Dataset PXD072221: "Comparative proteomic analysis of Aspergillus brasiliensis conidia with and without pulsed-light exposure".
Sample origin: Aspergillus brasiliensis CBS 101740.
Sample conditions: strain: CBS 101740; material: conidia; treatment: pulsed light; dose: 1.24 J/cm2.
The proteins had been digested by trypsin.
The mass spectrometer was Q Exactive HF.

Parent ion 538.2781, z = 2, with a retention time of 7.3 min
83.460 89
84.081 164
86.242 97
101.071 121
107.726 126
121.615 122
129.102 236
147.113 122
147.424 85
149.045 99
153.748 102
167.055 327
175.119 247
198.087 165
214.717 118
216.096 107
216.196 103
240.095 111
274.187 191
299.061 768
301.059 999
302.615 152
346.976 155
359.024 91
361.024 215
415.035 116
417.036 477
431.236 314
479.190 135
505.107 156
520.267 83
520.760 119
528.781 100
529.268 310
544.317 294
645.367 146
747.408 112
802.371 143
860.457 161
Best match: QSNTTLGAQR
How sure: 99%
Other contenders: none in contention
Chemical formula: C42H74N16O17
Cleavages seen: 5 of 9
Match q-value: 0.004
Source protein: Short-chain dehydrogenases/reductase (ASPBRDRAFT_197581, A0A1L9UDW8)
Neutral mass: 1074.542 Da
Order taken from the database: Q1-S2, N3-T4, G7-Q9
Interpreted peaks:
83.460 89 unknown
84.081 164 unknown
86.242 97 unknown
101.071 121 a1
107.726 126 unknown
121.615 122 unknown
129.102 236 unknown
147.113 122 unknown
147.424 85 unknown
149.045 99 unknown
153.748 102 unknown
167.055 327 unknown
175.119 247 y1
198.087 165 b2-H2O
214.717 118 unknown
216.096 107 b2
216.196 103 unknown
240.095 111 unknown
274.187 191 unknown
299.061 768 unknown
301.059 999 unknown
302.615 152 unknown
346.976 155 unknown
359.024 91 unknown
361.024 215 unknown
415.035 116 unknown
417.036 477 unknown
431.236 314 y4
479.190 135 unknown
505.107 156 unknown
520.267 83 unknown
520.760 119 unknown
528.781 100 unknown
529.268 310 precursor-H2O^2+
544.317 294 y5
645.367 146 y6
747.408 112 unknown
802.371 143 unknown
860.457 161 y8